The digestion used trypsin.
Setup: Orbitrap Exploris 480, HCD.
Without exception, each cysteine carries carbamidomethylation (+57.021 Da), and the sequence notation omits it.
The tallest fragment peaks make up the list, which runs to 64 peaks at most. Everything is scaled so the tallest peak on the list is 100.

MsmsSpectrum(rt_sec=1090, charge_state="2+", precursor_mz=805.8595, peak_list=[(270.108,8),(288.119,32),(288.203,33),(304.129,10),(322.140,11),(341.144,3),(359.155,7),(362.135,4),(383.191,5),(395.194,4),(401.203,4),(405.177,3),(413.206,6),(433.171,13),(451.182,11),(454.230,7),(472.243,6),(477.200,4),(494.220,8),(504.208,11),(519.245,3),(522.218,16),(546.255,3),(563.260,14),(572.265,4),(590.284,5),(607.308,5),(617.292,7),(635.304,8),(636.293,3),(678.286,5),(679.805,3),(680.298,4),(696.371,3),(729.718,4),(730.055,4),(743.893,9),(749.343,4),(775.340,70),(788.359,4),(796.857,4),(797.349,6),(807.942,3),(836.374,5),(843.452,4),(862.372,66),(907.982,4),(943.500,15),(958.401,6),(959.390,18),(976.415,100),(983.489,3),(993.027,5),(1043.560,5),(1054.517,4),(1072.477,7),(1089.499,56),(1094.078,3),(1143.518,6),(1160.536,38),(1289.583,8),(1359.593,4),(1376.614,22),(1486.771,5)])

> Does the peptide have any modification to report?
No modification to report.

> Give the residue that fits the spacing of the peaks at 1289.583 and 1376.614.
Gap 87.031: serine (S), residue mass 87.032.

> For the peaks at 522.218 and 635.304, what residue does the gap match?
The peaks are 113.086 apart, matching leucine or isoleucine (L/I) with residue mass 113.084.

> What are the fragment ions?
288.20 y2
563.26 y4
678.29 y5
775.34 y6
862.37 y7
976.42 y8
1089.50 y9
1160.54 y10
1289.58 y11
1376.61 y12
322.14 b3
451.18 b4
522.22 b5
635.30 b6
749.34 b7
836.37 b8
958.40 y8-H2O
959.39 y8-NH3
1072.48 y9-NH3
1143.52 y10-NH3
636.29 y11-H2O^2
1359.59 y12-NH3
679.81 y12-H2O^2
680.30 y12-NH3^2
304.13 b3-H2O
433.17 b4-H2O
504.21 b5-H2O
617.29 b6-H2O
607.31 a6
796.86 precursor-H2O^2
797.35 precursor-NH3^2
270.11 internal SEA-H2O
288.12 internal SEA
401.20 internal SEAL

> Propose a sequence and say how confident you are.
AYSEALNSPDCDIR
Chance of being right: 0.99
Next best: nothing close

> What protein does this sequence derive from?
Serine/threonine-protein kinase pkn2 (pkn2, P54736), residues 763 to 776 (not unique: other genes encoding it, 1).

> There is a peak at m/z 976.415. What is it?
m/z 976.415 = y8; the last 8 residues (NSPDCDIR), charge 1+.

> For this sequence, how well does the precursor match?
The calculated m/z comes out at 805.8594, for an error of +0.1 ppm.